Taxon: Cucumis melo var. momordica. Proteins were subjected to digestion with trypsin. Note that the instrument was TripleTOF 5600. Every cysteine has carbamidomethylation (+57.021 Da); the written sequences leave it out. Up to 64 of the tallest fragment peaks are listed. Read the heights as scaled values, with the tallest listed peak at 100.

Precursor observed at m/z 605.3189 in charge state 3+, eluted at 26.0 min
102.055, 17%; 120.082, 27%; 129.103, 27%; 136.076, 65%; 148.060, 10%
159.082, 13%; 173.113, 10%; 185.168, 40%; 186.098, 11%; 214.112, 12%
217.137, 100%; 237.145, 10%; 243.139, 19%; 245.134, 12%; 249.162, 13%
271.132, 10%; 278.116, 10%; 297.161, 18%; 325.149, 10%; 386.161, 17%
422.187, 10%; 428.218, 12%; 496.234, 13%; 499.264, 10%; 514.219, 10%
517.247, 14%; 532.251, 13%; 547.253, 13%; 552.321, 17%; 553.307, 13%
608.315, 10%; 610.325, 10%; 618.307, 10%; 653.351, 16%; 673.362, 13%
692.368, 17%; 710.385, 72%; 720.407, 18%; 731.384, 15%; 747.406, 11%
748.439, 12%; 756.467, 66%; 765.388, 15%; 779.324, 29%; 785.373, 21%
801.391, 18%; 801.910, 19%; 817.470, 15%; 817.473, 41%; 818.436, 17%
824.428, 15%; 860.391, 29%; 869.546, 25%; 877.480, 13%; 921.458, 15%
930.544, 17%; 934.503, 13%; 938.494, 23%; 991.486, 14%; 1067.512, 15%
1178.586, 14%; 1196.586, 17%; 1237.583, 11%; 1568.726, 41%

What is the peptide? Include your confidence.
VIYNKEEDIGTYTIR
Probability: 0.99

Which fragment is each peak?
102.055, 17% imm(E); 120.082, 27% ?; 129.103, 27% ?; 136.076, 65% imm(Y); 148.060, 10% ?
159.082, 13% ?; 173.113, 10% ?; 185.168, 40% a2; 186.098, 11% ?; 214.112, 12% ?
217.137, 100% ?; 237.145, 10% ?; 243.139, 19% ?; 245.134, 12% ?; 249.162, 13% ?
271.132, 10% ?; 278.116, 10% ?; 297.161, 18% ?; 325.149, 10% ?; 386.161, 17% ?
422.187, 10% ?; 428.218, 12% ?; 496.234, 13% b8++; 499.264, 10% ?; 514.219, 10% ?
517.247, 14% ?; 532.251, 13% ?; 547.253, 13% ?; 552.321, 17% y4; 553.307, 13% ?
608.315, 10% ?; 610.325, 10% ?; 618.307, 10% ?; 653.351, 16% y5; 673.362, 13% ?
692.368, 17% y6-H2O; 710.385, 72% y6; 720.407, 18% ?; 731.384, 15% ?; 747.406, 11% b6
748.439, 12% ?; 756.467, 66% ?; 765.388, 15% ?; 779.324, 29% ?; 785.373, 21% ?
801.391, 18% y13++; 801.910, 19% ?; 817.470, 15% ?; 817.473, 41% ?; 818.436, 17% ?
824.428, 15% ?; 860.391, 29% ?; 869.546, 25% ?; 877.480, 13% ?; 921.458, 15% y8-NH3
930.544, 17% ?; 934.503, 13% ?; 938.494, 23% y8; 991.486, 14% b8; 1067.512, 15% ?
1178.586, 14% y10-H2O; 1196.586, 17% y10; 1237.583, 11% ?; 1568.726, 41% ?